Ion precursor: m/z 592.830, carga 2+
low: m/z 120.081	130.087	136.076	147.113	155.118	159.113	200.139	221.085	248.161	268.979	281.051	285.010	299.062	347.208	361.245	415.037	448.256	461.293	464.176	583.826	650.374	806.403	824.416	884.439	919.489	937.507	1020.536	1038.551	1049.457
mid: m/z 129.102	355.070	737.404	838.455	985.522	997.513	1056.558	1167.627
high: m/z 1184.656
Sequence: KAFTSSTTLTK
Match confidence: 99%
Chemical formula: C52H89N13O18
Intensity explained: 73%
Bond coverage: 8 of 10
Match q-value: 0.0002
Measured neutral mass: 1183.645 Da
Peak annotations: 147.113 is y_1, 248.161 is y_2, 361.245 is y_3, 650.374 is y_6, 737.404 is y_7, 838.455 is y_8, 985.522 is y_9, 1056.558 is y_10, 200.139 is b_2, 347.208 is b_3, 448.256 is b_4, 824.416 is b_8, 937.507 is b_9, 1038.551 is b_10, 129.102 is y_1-H2O, 130.087 is y_1-NH3, 806.403 is b_8-H2O, 919.489 is b_9-H2O, 1020.536 is b_10-H2O, 583.826 is precursor-H2O 2+, 1184.656 is precursor, 120.081 is imm F

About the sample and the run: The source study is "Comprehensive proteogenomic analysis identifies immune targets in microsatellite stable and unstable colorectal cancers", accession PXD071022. Taxonomy: Homo sapiens. Sample preparation did not include digestion with a protease. The peptides were measured on Orbitrap Ascend.